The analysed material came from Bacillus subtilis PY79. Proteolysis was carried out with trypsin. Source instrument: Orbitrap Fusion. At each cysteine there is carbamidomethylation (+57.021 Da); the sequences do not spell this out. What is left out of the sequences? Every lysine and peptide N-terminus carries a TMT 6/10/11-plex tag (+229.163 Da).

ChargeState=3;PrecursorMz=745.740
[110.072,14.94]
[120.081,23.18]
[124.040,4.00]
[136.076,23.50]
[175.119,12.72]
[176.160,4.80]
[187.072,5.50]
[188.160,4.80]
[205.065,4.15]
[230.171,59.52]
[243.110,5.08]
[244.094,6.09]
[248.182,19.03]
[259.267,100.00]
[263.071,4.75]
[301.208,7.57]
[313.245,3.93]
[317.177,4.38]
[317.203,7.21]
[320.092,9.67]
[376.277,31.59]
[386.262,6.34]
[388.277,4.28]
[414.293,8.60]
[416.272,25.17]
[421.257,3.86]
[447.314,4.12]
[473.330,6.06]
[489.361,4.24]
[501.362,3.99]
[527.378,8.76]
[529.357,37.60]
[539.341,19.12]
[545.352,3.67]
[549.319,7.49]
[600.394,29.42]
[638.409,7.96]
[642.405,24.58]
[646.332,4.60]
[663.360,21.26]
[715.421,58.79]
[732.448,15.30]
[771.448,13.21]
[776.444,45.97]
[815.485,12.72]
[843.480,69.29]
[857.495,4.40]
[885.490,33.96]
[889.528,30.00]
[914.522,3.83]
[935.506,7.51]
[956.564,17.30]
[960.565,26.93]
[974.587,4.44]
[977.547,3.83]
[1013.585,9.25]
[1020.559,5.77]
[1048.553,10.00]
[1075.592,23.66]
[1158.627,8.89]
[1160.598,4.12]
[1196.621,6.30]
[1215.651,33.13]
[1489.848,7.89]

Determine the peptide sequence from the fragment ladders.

Precursor record: m/z 745.740 | charge 3+ | neutral mass 2234.198 Da.

y series, C-terminal end first, starting from the mass of water plus a proton (19.018):
y1 175.119: +156.101 = R
y3 421.257: +246.138 = a gap (could be F + V, in either order)
y4 549.319: +128.062 = Q
y5 663.360: +114.041 = N
y6 776.444: +113.084 = L/I
y7 889.528: +113.084 = L/I
y8 960.565: +71.037 = A
y9 1075.592: +115.027 = D
Mass difference, last y ion to MH+: 1159.61 = residues not identified by this step

Starting from a proton (1.007), the b series reads from the N-terminus:
b1 317.203: +316.196 = S with the terminal +229.16
b2 416.272: +99.069 = V
b3 529.357: +113.085 = L/I
b4 600.394: +71.037 = A
b5 715.421: +115.027 = D
b6 843.480: +128.059 = Q
b7 956.564: +113.084 = L/I
b8 1013.585: +57.021 = G

Across the two ladders, b 1013.585 to the complement of y 1075.592: 147.04 = M(+15.99)

Combined: SVLADQLGM(ox)DALLNQ(246.138 Da)R. These steps give only the mass of each gap. Each L may be isoleucine.

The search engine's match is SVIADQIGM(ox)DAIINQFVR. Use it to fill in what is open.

246.138 = FV (calculated 246.137)
Its calculated mass is 2234.193 Da, and the precursor gives 2234.198.

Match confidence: high
Marked peaks: 120.081 is Imm-F; 175.119 is y1; 187.072 is internal AD; 205.065 is internal GM(ox); 230.171 is intact tag; 243.110 is internal NQ; 244.094 is internal DQ; 263.071 is internal M(ox)D; 317.203 is b1; 320.092 is internal GM(ox)D; 388.277 is a2; 416.272 is b2; 421.257 is y3; 501.362 is a3; 529.357 is b3; 549.319 is y4; 600.394 is b4; 646.332 is y5-NH3; 663.360 is y5; 715.421 is b5; 776.444 is y6; 815.485 is a6; 843.480 is b6; 889.528 is y7; 956.564 is b7; 960.565 is y8; 1013.585 is b8; 1075.592 is y9; 1158.627 is y10-CH4SO; 1215.651 is y11-CH4SO